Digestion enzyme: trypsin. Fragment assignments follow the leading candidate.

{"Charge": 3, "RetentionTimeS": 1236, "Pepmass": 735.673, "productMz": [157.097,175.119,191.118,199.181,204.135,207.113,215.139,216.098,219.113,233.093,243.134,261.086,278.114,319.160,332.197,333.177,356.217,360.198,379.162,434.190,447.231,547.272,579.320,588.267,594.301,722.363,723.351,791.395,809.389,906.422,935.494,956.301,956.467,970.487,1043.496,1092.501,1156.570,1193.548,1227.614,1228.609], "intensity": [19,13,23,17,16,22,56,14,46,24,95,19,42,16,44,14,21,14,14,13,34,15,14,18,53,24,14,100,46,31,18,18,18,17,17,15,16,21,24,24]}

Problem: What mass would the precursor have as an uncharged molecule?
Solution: 2203.997 Da = 3 × (m/z − 1.00728).

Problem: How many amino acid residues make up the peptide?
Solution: It has 20 residues.

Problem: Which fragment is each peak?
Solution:
- 175.119: y1
- 360.198: y3
- 447.231: y4
- 594.301: y5
- 722.363: y6
- 809.389: y7
- 956.467: y8
- 1043.496: y9
- 219.113: b2
- 332.197: b3
- 791.395: y7-H2O
- 191.118: a2

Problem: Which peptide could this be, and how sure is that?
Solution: AFLLQGGDC[Carbamidomethyl]AESFSQFSANR - firm

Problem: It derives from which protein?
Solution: Phospho-2-dehydro-3-deoxyheptonate aldolase (RGC53_02230, A0AAW8XEU9, Helicobacter pylori), residues 62 to 81; the same sequence is also encoded elsewhere (other genes: 35).

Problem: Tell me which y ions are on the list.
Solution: y1, y3, y4, y5, y6, y7, y8 and y9.